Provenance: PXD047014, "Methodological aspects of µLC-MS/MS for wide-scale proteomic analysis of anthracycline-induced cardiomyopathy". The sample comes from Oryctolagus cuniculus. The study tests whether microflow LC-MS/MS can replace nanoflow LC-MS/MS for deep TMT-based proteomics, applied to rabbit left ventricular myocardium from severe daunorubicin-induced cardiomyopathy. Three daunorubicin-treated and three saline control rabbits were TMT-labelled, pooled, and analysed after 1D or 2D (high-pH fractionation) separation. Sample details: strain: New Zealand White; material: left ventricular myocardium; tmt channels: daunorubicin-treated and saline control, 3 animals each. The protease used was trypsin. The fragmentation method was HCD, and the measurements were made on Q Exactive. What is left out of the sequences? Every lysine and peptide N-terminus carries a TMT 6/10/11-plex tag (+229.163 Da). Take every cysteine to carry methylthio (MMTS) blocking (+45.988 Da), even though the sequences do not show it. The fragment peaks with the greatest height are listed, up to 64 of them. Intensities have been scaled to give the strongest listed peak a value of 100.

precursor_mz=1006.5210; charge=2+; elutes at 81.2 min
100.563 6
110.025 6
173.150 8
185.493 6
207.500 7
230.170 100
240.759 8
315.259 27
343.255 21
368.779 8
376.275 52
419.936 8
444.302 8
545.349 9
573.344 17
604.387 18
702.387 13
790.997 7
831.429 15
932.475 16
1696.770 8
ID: LTEEETVCLDLDK
Confidence in the match: 99%
Not ruled out: none found
Formula: C80[13C]8H148N16[15N]2O30S2 | Monoisotopic mass: 2011.0259 Da | Error: +0.8 ppm | Share of listed intensity explained: 80% | Cleavages seen: 8 of 12 | Protein match: Desmoplakin (DSP, G1T4V7) | Location: 730-742 | Precursor neutral mass: 2011.027 Da
Ions assigned: 230.170 is whole tag | 315.259 is a1 | 343.255 is b1 | 376.275 is y1 | 444.302 is b2 | 545.349 is a3 | 573.344 is b3 | 604.387 is y3 | 702.387 is b4 | 831.429 is b5 | 932.475 is b6